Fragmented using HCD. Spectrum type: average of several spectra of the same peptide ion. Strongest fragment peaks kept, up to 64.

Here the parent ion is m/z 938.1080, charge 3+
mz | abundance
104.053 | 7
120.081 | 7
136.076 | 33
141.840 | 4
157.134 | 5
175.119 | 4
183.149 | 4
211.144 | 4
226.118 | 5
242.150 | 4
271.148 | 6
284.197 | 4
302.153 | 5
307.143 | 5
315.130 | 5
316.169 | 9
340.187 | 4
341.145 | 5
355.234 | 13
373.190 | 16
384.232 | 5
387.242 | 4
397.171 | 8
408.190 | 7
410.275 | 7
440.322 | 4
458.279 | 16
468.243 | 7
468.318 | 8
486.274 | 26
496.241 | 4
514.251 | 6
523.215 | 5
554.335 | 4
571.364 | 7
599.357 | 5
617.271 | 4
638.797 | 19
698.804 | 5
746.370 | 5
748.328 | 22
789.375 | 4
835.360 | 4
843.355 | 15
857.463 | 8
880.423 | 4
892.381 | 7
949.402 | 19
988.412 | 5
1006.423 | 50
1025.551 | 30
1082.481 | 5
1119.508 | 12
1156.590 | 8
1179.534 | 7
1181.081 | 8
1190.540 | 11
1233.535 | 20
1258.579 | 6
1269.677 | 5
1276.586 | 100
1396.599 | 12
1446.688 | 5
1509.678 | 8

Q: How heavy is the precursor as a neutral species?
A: (m/z − 1.00728) × 3 = 2811.302 Da.

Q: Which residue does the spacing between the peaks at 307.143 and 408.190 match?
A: A gap of 101.047 fits threonine (T), residue mass 101.048.

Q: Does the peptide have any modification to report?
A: Yes. To report: carbamidomethylation on C26.

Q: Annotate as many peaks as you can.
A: 307.14 is y2 +C(+57.02)K; 408.19 is y3 +T; 523.22 is y4 +D; 748.33 is y6 +PQ; 835.36 is y7 +S; 892.38 is y8 +G; 949.40 is y9 +G; 1006.42 is y10 +G; 1119.51 is y11 +I; 1190.54 is y12 +A; 514.25 is b5; 789.38 is b7 +FQ; 1233.54 is b12; 1396.60 is b13 +Y; 1509.68 is b14 +L; 988.41 is y10-H2O; 397.17 is b4-H2O; 496.24 is b5-H2O; 242.15 is int. AIG; 341.15 is int. PQD; 355.23 is int. IAIG; 120.08 is imm. F; 136.08 is imm. Y

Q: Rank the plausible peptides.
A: EGLDVFQNSGADYLIAIGGGSPQDTC(+57.02)K (0.99)

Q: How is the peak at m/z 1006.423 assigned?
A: That peak, m/z 1006.423, is y10: the last 10 residues (GGGSPQDTCK), charge 1+.

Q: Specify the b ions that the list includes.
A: b5, b7, b12, b13 and b14.